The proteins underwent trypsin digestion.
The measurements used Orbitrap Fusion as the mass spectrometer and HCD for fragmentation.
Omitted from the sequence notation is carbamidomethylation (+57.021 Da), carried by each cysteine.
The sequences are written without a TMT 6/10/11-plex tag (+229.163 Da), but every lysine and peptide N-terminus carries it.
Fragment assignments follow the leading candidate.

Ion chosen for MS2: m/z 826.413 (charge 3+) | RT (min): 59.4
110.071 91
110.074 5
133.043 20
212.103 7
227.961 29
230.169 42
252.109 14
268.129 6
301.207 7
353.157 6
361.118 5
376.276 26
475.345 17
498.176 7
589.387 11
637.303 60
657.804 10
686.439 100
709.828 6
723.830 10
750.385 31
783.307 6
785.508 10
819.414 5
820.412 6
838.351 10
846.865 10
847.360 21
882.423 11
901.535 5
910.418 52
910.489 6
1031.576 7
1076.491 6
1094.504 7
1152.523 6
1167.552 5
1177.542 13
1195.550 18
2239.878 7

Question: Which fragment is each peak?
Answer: [(376.276, "y1"), (475.345, "y2"), (589.387, "y3"), (686.439, "y4"), (785.508, "y5"), (1031.576, "y7"), (637.303, "b3"), (750.385, "b4"), (910.418, "b5"), (1094.504, "b7"), (1195.550, "b8"), (723.830, "b10^2"), (846.865, "b12^2"), (1076.491, "b7-18"), (1177.542, "b8-18"), (657.804, "b9-18^2"), (838.351, "b12-17^2"), (882.423, "a5"), (1167.552, "a8"), (820.412, "p-18^3"), (212.103, "int. PN"), (252.109, "int. HN"), (353.157, "int. THN"), (361.118, "int. NMD"), (498.176, "int. HNMD"), (110.071, "Imm-H"), (133.043, "Imm-C(cam)"), (230.169, "cleaved tag")]

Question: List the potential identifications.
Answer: YEDICPSTHNMDVPNVK (99%)

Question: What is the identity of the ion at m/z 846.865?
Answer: You are looking at b12^2 at m/z 846.865, which corresponds to the first 12 residues (YEDICPSTHNMD), charge 2+.

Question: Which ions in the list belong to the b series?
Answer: b3, b4, b5, b7, b8, b10 and b12.

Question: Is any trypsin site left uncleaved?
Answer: Count: 0.

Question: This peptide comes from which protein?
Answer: Eukaryotic translation initiation factor 5A (eEF5, Q9GU68), residues 70 to 86.